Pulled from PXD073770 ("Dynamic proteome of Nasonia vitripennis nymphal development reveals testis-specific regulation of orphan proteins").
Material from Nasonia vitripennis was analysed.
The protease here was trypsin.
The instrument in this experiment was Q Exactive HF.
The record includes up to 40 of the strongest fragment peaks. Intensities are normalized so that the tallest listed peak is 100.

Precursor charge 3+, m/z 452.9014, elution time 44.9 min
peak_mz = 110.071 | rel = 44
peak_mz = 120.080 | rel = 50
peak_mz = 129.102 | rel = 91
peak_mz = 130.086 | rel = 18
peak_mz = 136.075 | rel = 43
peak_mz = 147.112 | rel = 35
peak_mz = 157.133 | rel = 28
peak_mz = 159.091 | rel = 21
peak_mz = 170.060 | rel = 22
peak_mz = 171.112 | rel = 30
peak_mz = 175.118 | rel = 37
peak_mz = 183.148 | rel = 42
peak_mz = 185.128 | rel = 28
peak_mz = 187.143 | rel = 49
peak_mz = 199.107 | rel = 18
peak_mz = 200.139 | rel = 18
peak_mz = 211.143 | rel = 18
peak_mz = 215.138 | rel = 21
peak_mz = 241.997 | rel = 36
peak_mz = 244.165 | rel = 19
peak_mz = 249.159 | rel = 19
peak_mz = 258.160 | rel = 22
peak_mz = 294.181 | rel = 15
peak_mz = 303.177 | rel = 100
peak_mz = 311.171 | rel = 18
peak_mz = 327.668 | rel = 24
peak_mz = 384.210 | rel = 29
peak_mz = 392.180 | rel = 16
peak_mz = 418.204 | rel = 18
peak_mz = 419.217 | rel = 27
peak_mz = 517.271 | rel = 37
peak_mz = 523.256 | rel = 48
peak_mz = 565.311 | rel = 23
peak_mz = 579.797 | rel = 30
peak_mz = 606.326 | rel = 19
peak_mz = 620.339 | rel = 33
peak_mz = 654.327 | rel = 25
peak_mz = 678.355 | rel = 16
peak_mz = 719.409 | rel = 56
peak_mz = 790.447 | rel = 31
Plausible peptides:
- TPLYDLHVDQR | firm
Modifications: none
Theoretical neutral mass: 1355.6834 Da
Precursor mass error: -0.7 ppm
Intensity explained: 42%
Bond coverage: 9 of 10
Protein match: Protein MEMO1 (100120583, A0A7M7H8Y8)
Position in protein: 95-105
Precursor neutral mass: 1355.682 Da
Residues the ladder does not order: Y4-D5
Fragment assignments:
peak_mz = 110.071 | rel = 44 | assignment = imm. H
peak_mz = 120.080 | rel = 50 | assignment = n/a
peak_mz = 129.102 | rel = 91 | assignment = n/a
peak_mz = 130.086 | rel = 18 | assignment = n/a
peak_mz = 136.075 | rel = 43 | assignment = imm. Y
peak_mz = 147.112 | rel = 35 | assignment = n/a
peak_mz = 157.133 | rel = 28 | assignment = n/a
peak_mz = 159.091 | rel = 21 | assignment = n/a
peak_mz = 170.060 | rel = 22 | assignment = n/a
peak_mz = 171.112 | rel = 30 | assignment = a2
peak_mz = 175.118 | rel = 37 | assignment = y1
peak_mz = 183.148 | rel = 42 | assignment = n/a
peak_mz = 185.128 | rel = 28 | assignment = n/a
peak_mz = 187.143 | rel = 49 | assignment = n/a
peak_mz = 199.107 | rel = 18 | assignment = b2
peak_mz = 200.139 | rel = 18 | assignment = n/a
peak_mz = 211.143 | rel = 18 | assignment = n/a
peak_mz = 215.138 | rel = 21 | assignment = n/a
peak_mz = 241.997 | rel = 36 | assignment = n/a
peak_mz = 244.165 | rel = 19 | assignment = n/a
peak_mz = 249.159 | rel = 19 | assignment = n/a
peak_mz = 258.160 | rel = 22 | assignment = n/a
peak_mz = 294.181 | rel = 15 | assignment = b3-H2O
peak_mz = 303.177 | rel = 100 | assignment = y2
peak_mz = 311.171 | rel = 18 | assignment = n/a
peak_mz = 327.668 | rel = 24 | assignment = y5++
peak_mz = 384.210 | rel = 29 | assignment = y6++
peak_mz = 392.180 | rel = 16 | assignment = int LYD
peak_mz = 418.204 | rel = 18 | assignment = y3
peak_mz = 419.217 | rel = 27 | assignment = y10+++
peak_mz = 517.271 | rel = 37 | assignment = y4
peak_mz = 523.256 | rel = 48 | assignment = y8++
peak_mz = 565.311 | rel = 23 | assignment = n/a
peak_mz = 579.797 | rel = 30 | assignment = y9++
peak_mz = 606.326 | rel = 19 | assignment = n/a
peak_mz = 620.339 | rel = 33 | assignment = n/a
peak_mz = 654.327 | rel = 25 | assignment = y5
peak_mz = 678.355 | rel = 16 | assignment = n/a
peak_mz = 719.409 | rel = 56 | assignment = n/a
peak_mz = 790.447 | rel = 31 | assignment = n/a